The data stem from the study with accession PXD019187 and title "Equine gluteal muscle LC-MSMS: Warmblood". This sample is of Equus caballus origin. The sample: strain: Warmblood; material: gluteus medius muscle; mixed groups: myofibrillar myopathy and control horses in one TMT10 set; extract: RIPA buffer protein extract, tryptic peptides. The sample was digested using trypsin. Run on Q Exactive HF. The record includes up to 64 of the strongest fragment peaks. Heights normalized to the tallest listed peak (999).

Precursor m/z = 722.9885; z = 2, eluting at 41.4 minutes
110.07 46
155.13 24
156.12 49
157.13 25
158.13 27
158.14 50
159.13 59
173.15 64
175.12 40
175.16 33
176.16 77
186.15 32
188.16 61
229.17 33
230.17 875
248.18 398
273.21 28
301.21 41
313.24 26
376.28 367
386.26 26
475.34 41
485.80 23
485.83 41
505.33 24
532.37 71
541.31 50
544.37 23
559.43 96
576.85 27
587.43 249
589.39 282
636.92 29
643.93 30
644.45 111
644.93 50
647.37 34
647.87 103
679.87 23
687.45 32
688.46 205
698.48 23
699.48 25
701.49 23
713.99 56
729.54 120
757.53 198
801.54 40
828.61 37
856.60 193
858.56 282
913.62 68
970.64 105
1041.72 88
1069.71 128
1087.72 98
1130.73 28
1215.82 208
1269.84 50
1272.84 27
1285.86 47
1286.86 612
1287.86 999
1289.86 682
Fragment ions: 376.28 (y1), 475.34 (y2), 532.37 (y3), 589.39 (y4), 688.46 (y5), 801.54 (y6), 858.56 (y7), 587.43 (b1), 644.45 (b2), 757.53 (b3), 856.60 (b4), 913.62 (b5), 970.64 (b6), 485.83 (b6++), 1069.71 (b7), 559.43 (a1), 729.54 (a3), 828.61 (a4), 1041.72 (a7), 713.99 (p-H2O++), 230.17 (tag ion)
ID: (tmt)-K(tmt)GIVGGVK(tmt) (99%)
PTMs: a TMT 6/10/11-plex tag on the N-terminus, a TMT 6/10/11-plex tag on K1 and a TMT 6/10/11-plex tag on K8 | Calculated mass: 1443.9746 Da | Precursor mass error: -8.4 ppm | Share of listed intensity explained: 45% | Bond coverage: 7 of 7 | Source protein: Phosphorylase b kinase regulatory subunit (PHKB, F7CHY6) | Residues: 652-659 | Taxon: Equus caballus | Neutral mass: 1443.962 Da | Stretches of unproven order: none